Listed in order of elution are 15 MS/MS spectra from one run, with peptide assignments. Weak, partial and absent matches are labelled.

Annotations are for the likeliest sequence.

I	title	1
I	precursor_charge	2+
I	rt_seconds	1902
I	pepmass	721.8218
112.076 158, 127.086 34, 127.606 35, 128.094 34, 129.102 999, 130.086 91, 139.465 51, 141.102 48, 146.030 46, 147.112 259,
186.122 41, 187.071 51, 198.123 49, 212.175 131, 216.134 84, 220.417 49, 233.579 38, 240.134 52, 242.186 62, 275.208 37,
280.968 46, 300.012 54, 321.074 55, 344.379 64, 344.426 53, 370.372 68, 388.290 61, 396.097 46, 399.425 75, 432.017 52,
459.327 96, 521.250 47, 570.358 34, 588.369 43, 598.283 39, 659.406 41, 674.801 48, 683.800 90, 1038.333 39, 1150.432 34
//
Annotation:
147.112 y1 +K
275.208 y2 +K
388.290 y3 +L
459.327 y4 +A
588.369 y5 +E
659.406 y6 +A
187.071 b2 +EG
129.102 y1-H2O
130.086 y1-NH3
570.358 y5-H2O
Proposed sequence: EGVSKDDAEALKK with an iron(III) ion in place of three protons (+52.911 Da) (unlocalised)
Match probability: 90%
Protein match: Large ribosomal subunit protein bL12 (rplL, P0A7K4)
Residues: 97-109

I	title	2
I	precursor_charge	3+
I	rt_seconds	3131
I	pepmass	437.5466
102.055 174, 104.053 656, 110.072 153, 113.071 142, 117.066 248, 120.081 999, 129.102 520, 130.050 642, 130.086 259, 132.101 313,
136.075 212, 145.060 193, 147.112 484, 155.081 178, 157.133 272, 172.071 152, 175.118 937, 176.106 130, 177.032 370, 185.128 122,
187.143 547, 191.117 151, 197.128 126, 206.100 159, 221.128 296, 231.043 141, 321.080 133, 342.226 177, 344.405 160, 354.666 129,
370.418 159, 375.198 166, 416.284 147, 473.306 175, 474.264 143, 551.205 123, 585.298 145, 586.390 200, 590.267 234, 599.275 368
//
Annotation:
175.118 y1 +R
375.198 y3 +AE
474.264 y4 +V
599.275 y10^2
185.128 b2 +IA
354.666 b6^2
585.298 y5-H2O
590.267 y10-H2O^2
157.133 a2
102.055 imm E
Proposed sequence: IAELDKEVAER with a calcium ion in place of two protons (+37.947 Da) (unlocalised)
Match probability: 90%
Protein match: 1-acyl-sn-glycerol-3-phosphate acyltransferase (plsC, P26647)
Residues: 229-239

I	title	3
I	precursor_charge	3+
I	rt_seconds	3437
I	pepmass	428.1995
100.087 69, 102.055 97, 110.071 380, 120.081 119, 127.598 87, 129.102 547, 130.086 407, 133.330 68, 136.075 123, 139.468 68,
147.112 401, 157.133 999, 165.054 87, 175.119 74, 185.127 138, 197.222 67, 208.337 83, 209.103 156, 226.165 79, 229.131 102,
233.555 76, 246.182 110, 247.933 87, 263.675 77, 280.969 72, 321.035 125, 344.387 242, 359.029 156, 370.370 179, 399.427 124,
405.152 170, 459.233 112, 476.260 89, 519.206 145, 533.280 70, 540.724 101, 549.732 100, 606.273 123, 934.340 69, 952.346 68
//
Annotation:
147.112 y1 +K
246.182 y2 +V
549.732 y10^2
606.273 y11^2 +L
185.127 b2 +AL
129.102 y1-H2O
130.086 y1-NH3
540.724 y10-H2O^2
157.133 a2
102.055 imm E
Proposed sequence: ALEEAGAEVEVK with a calcium ion in place of two protons (+37.947 Da) (unlocalised)
Match probability: 40%

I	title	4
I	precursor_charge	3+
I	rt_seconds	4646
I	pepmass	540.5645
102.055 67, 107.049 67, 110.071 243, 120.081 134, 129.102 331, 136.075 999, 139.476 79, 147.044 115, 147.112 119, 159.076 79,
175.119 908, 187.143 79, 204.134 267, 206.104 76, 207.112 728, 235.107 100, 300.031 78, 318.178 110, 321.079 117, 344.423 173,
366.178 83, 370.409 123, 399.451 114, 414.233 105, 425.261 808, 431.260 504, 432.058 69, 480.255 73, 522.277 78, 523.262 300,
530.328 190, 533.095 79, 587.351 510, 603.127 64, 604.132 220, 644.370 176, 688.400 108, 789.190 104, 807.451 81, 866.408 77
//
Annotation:
147.112 y1 +K
204.134 y2 +G
318.178 y3 +N
431.260 y4 +I
530.328 y5 +V
587.351 y6 +G
688.400 y7 +T
235.107 b2 +AY
603.127 b5 +E[+52.9115]DA
129.102 y1-H2O
414.233 y4-NH3
207.112 a2
159.076 int(TG)
102.055 imm E
136.075 imm Y
Proposed sequence: AYEDAETVTGVINGK with an iron(III) ion in place of three protons (+52.911 Da) (unlocalised)
Match probability: 90%
Protein match: Small ribosomal subunit protein bS1 (rpsA, P0AG69)
Residues: 101-115

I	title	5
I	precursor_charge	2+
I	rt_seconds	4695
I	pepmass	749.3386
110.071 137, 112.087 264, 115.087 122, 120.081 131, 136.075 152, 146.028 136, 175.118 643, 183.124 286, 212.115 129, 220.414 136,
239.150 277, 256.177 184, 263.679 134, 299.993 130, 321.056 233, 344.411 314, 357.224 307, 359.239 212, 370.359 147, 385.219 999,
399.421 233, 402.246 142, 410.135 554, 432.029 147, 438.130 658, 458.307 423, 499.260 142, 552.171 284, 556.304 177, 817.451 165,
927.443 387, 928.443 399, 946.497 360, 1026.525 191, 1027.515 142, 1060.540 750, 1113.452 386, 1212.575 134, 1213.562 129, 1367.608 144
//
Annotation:
175.118 y1 +R
359.239 y3 +AL
458.307 y4 +V
817.451 y7 +PFD
946.497 y8 +E
1060.540 y9 +N
256.177 b2 +VR
438.130 b3 +E[+52.9115]
552.171 b4 +N
556.304 y5-NH3
239.150 b2-NH3
410.135 a3
112.087 imm R-NH3
120.081 imm F
Proposed sequence: VRENEPFDVALR, carrying an iron(III) ion in place of three protons (+52.911 Da) at an undetermined site
Match probability: 90%
Protein match: Small ribosomal subunit protein bS21 (rpsU, P68681)
Residues: 6-17

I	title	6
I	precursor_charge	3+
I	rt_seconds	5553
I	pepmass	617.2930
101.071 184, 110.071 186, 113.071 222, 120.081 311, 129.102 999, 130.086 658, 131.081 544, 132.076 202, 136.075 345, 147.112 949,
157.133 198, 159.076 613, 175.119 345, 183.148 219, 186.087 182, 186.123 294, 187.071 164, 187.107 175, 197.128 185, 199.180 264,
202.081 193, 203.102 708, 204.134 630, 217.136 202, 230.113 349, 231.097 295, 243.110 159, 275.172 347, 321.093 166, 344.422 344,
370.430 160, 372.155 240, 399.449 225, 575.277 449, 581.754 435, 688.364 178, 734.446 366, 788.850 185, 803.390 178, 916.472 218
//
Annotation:
147.112 y1 +K
204.134 y2 +G
275.172 y3 +A
575.277 y6 +NAD
688.364 y7 +I
803.390 y8 +D
916.472 y9 +L
159.076 b2 +AS
129.102 y1-H2O
130.086 y1-NH3
186.123 y2-H2O
187.107 y2-NH3
131.081 a2
101.071 imm Q
Proposed sequence: ASNQGEPVILDINADAGK with a calcium ion in place of two protons (+37.947 Da) (unlocalised)
Match probability: 40%

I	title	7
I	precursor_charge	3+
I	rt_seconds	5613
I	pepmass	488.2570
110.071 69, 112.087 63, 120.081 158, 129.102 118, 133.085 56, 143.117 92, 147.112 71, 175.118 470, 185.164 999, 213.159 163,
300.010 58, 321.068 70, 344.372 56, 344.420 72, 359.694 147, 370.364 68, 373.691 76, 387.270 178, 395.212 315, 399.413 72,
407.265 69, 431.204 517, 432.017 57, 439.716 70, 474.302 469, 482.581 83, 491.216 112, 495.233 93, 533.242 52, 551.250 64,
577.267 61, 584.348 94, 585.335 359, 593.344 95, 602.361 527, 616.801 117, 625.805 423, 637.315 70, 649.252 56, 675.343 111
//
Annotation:
175.118 y1 +R
387.270 y3 +VL
474.302 y4 +S
602.361 y5 +Q
491.216 y8^2 +PE[+37.9469]D
625.805 y11^2 +GVI
675.343 y12^2 +V
213.159 b2 +LV
584.348 y5-H2O
585.335 y5-NH3
616.801 y11-H2O^2
185.164 a2
482.581 parent-NH3^3
112.087 imm R-NH3
Proposed sequence: LVGVIPEDQSVLR and a calcium ion in place of two protons (+37.947 Da), position not fixed by the fragments
Match probability: 90%
Protein match: Septum site-determining protein MinD (minD, P0AEZ5)
Residues: 207-219

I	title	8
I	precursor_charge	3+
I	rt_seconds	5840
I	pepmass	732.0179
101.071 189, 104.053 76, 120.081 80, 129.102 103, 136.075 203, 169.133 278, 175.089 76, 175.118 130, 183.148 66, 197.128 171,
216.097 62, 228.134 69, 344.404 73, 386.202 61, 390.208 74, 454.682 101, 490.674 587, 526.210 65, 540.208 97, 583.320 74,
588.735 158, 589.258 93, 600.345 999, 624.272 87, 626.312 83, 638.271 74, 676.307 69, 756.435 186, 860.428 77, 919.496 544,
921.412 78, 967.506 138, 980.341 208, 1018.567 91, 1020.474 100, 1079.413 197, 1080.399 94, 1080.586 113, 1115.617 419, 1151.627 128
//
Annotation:
175.118 y1 +R
390.208 y3 +NT
600.345 y5 +PI
756.435 y7 +GV
919.496 y8 +Y
1018.567 y9 +V
1115.617 y10 +P
980.341 b9
1079.413 b10 +V
583.320 y5-NH3
175.089 a2
169.133 int(VP-CO)
197.128 int(VP)
216.097 int(NT)
228.134 int(IN)
101.071 imm Q
104.053 imm M
136.075 imm Y
Proposed sequence: MAQENPGVDVPVYGVPINTR, carrying a potassium ion in place of a proton (+37.956 Da) at an undetermined site
Match probability: 40%

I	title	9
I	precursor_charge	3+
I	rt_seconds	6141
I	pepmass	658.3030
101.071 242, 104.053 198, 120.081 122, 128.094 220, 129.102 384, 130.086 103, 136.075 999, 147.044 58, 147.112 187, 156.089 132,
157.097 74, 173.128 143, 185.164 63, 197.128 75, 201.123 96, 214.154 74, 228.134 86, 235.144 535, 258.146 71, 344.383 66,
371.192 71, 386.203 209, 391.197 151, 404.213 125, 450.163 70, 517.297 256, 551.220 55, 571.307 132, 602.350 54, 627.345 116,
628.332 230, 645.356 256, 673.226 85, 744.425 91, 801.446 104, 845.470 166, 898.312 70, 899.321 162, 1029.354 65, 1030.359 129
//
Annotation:
147.112 y1 +K
404.213 y3 +EQ
517.297 y4 +L
645.356 y5 +Q
744.425 y6 +V
845.470 y7 +T
391.197 b3 +YVQ
898.312 b7
1029.354 b8 +M
129.102 y1-H2O
130.086 y1-NH3
258.146 y2-NH3
386.203 y3-H2O
627.345 y5-H2O
628.332 y5-NH3
235.144 a2
173.128 int(VT-CO)
201.123 int(VT)
228.134 int(VQ)
371.192 int(QLE)
101.071 imm Q
104.053 imm M
136.075 imm Y
Proposed sequence: YVQIDPEMVTVQLEQK with an iron(III) ion in place of three protons (+52.911 Da) (unlocalised)
Match probability: 90%
Protein match: Cell division topological specificity factor (minE, P0A736)
Residues: 53-68

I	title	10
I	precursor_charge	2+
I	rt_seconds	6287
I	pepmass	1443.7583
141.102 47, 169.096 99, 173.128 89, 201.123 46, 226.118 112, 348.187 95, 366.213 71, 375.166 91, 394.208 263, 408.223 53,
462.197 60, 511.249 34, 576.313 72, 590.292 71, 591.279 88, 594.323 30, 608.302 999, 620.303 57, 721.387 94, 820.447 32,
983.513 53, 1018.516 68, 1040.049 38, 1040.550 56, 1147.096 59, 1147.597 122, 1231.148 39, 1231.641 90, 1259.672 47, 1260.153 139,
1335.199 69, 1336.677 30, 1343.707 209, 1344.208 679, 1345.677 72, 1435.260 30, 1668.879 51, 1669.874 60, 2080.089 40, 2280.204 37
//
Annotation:
348.187 y3 +NSK
511.249 y4 +Y
608.302 y5 +P
721.387 y6 +L
820.447 y7 +V
983.513 y8 +Y
1668.879 y14
1147.096 y20^2
1231.148 y22^2 +PA
1343.707 y25^2 +PAG
201.123 b2 +SI
594.323 b7
590.292 y5-H2O
591.279 y5-NH3
1335.199 y25-NH3^2
408.223 b5-H2O
576.313 b7-H2O
173.128 a2
141.102 int(PA-CO)
169.096 int(PA)
226.118 int(PAG)
375.166 int(PYN)
394.208 int(PAGPA)
462.197 int(PYNS)
1147.597 y20^2+i
1231.641 y22^2+i
1669.874 y14+i
Proposed sequence: SIPAGPAPELGLDTSRPIMYVLPYNSK
Match probability: 40%

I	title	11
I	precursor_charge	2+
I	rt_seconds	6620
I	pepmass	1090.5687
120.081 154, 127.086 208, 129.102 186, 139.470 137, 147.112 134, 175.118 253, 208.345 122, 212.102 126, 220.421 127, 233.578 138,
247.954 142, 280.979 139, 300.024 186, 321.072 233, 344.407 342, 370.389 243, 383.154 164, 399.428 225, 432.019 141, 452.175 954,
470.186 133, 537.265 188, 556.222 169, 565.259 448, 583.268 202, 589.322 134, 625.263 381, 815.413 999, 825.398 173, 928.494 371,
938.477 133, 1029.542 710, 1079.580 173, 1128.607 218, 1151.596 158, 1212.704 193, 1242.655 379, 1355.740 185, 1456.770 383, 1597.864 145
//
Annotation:
147.112 y1 +K
589.322 y5
815.413 y7 +PE
928.494 y8 +L
1029.542 y9 +T
1128.607 y10 +V
1242.655 y11 +N
1355.740 y12 +L
1597.864 y14 +LE
383.154 b4
470.186 b5 +S
583.268 b6 +I
825.398 b8 +LE
938.477 b9 +L
1151.596 b11 +NV
129.102 y1-H2O
452.175 b5-H2O
565.259 b6-H2O
556.222 int(PEAEE)
Proposed sequence: D[-18.0106]GDISILELNVTLPEAEELK
Match probability: 45%
Could also be: DGD[-18.0106]ISILELNVTLPEAEELK (45%)
The peaks do not settle the modification site.
Protein match: Cell division topological specificity factor (minE, P0A736)
Residues: 69-88

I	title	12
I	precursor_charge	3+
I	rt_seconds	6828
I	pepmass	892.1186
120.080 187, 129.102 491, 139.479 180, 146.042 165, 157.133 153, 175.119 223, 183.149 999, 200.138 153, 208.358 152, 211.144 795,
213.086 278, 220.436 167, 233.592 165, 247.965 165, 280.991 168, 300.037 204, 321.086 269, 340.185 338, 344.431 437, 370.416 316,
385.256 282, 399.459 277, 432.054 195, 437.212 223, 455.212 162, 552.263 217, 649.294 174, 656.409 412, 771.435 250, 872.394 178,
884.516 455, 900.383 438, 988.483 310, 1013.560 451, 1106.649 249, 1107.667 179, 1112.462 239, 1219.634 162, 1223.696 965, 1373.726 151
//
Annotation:
175.119 y1 +R
385.256 y3 +LP
656.409 y6 +GTL
771.435 y7 +D
884.516 y8 +I
1013.560 y9 +E
1223.696 y11 +PL
900.383 b8
1112.462 b10 +PD
872.394 a8
340.185 int(PLE)
437.212 int(LAHD)
455.212 int(DPLE)
552.263 int(PDPLE)
Proposed sequence: AQC[+47.9847]LAHDLPDPLEPLEIDGTLLPR
Match probability: 35%

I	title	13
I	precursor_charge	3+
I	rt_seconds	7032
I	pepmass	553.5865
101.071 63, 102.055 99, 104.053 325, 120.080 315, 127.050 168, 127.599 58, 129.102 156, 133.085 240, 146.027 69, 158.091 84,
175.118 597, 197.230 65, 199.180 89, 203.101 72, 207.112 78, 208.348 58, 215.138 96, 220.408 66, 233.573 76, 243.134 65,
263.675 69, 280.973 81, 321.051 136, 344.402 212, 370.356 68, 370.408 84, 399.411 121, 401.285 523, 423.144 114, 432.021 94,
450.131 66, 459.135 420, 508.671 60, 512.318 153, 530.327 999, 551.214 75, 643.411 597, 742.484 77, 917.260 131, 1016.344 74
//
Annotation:
175.118 y1 +R
401.285 y3 +IL
530.327 y4 +E
643.411 y5 +L
742.484 y6 +V
917.260 b8
158.091 y1-NH3
512.318 y4-H2O
215.138 int(LE-CO)
243.134 int(LE)
102.055 imm E
104.053 imm M
Proposed sequence: GDMLSMEDVLEILR, carrying a calcium ion in place of two protons (+37.947 Da) at an undetermined site
Match probability: 40%

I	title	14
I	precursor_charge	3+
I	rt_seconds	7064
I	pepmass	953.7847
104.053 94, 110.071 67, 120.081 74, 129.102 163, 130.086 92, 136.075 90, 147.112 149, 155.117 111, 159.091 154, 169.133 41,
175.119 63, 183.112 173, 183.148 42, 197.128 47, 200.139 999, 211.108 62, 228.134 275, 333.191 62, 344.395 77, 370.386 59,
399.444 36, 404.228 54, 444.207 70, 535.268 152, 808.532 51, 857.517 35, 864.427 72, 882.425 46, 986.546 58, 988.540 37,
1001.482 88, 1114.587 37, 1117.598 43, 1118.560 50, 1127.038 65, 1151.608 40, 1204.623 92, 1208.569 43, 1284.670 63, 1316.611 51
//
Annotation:
147.112 y1 +K
333.191 y2 +W
404.228 y3 +A
535.268 y4 +M
864.427 y7 +ITD
1001.482 y8 +H
1284.670 y11 +GLL
882.425 y16^2
1127.038 y21^2
1208.569 y22^2 +Y
1316.611 y24^2 +TD
228.134 b2 +NL
444.207 b4 +TD
129.102 y1-H2O
130.086 y1-NH3
211.108 b2-NH3
200.139 a2
104.053 imm M
110.071 imm H
120.081 imm F
136.075 imm Y
159.091 imm W
Proposed sequence: NLTDYGAFVDLGGVDGLLHITDMAWK and a calcium ion in place of two protons (+37.947 Da), position not fixed by the fragments
Match probability: 40%

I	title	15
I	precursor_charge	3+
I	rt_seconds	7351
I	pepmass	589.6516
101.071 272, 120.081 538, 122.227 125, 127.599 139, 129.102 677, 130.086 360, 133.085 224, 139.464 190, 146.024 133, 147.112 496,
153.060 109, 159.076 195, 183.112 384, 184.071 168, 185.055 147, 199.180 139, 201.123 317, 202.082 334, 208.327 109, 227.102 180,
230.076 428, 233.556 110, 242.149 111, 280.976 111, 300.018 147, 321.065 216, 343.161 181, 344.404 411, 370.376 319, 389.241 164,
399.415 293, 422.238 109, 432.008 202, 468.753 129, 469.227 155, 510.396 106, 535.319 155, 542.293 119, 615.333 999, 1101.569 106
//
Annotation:
147.112 y1 +K
422.238 y3 +QF
535.319 y4 +I
230.076 b2 +ND
343.161 b3 +I
129.102 y1-H2O
130.086 y1-NH3
202.082 a2
101.071 imm Q
120.081 imm F
Proposed sequence: NDIQIIAEALLIQFK with a calcium ion in place of two protons (+37.947 Da) (unlocalised)
Match probability: 40%

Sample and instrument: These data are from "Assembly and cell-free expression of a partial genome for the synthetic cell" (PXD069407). A multicistronic plasmid carrying several genes relevant to a synthetic cell, forming a partial minimal genome, was expressed in the recombinant PURE cell-free system. Conditions of this sample: material: cell-free expression reaction (PURE system); time: 16 h at 37 °C; extract: tryptic digest. The protein sample was treated with trypsin for digestion. Recorded on Q Exactive.